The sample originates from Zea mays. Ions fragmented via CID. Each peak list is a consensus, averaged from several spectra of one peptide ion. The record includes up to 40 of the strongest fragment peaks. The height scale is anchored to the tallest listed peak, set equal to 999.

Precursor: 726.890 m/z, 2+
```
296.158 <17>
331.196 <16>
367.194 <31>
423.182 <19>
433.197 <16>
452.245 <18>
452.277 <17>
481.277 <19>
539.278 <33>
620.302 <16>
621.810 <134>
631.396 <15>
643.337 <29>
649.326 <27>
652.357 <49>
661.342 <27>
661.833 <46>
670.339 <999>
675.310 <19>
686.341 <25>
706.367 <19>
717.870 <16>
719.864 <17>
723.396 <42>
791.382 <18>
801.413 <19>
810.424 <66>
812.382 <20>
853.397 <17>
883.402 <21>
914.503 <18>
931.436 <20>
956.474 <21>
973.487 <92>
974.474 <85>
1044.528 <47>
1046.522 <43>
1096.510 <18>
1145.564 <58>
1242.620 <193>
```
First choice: LPPTAYSALSSAFK - 99%
Intensity explained: 85% | Order not shown by the fragments: S11-K14
Fragment annotation:
- 670.34: y13++
- 1242.62: y12
- 621.81: y12++
- 973.49: y9
- 974.47: y9 iso1
- 810.42: y8
- 1145.56: y11
- 652.36: y6
- 1044.53: y10
- 661.83: y13-NH3++
- 723.40: y7
- 539.28: y5
- 367.19: int(PPTA)
- 643.34: b6
- 661.34: y13-H2O++
- 706.37: y7-NH3
- 423.18: int(TAYS)
- 801.41: b8
- 452.25: y4
- 296.16: int(PPT)
- 717.87: precursor-H2O++
- 433.20: int(PTAY)